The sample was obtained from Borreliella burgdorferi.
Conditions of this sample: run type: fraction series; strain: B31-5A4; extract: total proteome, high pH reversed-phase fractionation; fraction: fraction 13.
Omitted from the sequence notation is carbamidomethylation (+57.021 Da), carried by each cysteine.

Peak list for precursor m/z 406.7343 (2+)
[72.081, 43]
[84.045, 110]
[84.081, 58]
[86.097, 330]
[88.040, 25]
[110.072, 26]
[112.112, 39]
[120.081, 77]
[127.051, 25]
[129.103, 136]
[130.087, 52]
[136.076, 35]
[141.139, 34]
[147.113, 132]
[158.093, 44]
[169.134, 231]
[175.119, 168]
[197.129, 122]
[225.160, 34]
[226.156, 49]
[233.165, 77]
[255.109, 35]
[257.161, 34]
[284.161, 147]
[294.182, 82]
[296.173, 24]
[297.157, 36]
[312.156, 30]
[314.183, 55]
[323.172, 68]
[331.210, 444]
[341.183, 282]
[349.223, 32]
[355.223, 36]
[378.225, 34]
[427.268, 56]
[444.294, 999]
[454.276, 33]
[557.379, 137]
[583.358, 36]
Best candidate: [Acetyl]-QIPTVGR (0.95)
Chemical formula: C35H61N11O11; Theoretical neutral mass: 811.4552 Da; Precursor mass error: -1.4 ppm; Neutral mass: 811.454 Da
Peak annotations:
[72.081, 43] <imm(V)>
[84.045, 110] <imm(Q-NH3)>
[84.081, 58] <?>
[86.097, 330] <imm(L/I)>
[88.040, 25] <?>
[110.072, 26] <?>
[112.112, 39] <?>
[120.081, 77] <?>
[127.051, 25] <?>
[129.103, 136] <?>
[130.087, 52] <?>
[136.076, 35] <?>
[141.139, 34] <?>
[147.113, 132] <?>
[158.093, 44] <y1-NH3>
[169.134, 231] <?>
[175.119, 168] <y1>
[197.129, 122] <?>
[225.160, 34] <?>
[226.156, 49] <?>
[233.165, 77] <?>
[255.109, 35] <?>
[257.161, 34] <?>
[284.161, 147] <b2>
[294.182, 82] <?>
[296.173, 24] <?>
[297.157, 36] <?>
[312.156, 30] <?>
[314.183, 55] <y3-NH3>
[323.172, 68] <?>
[331.210, 444] <y3>
[341.183, 282] <?>
[349.223, 32] <?>
[355.223, 36] <?>
[378.225, 34] <?>
[427.268, 56] <?>
[444.294, 999] <?>
[454.276, 33] <?>
[557.379, 137] <?>
[583.358, 36] <?>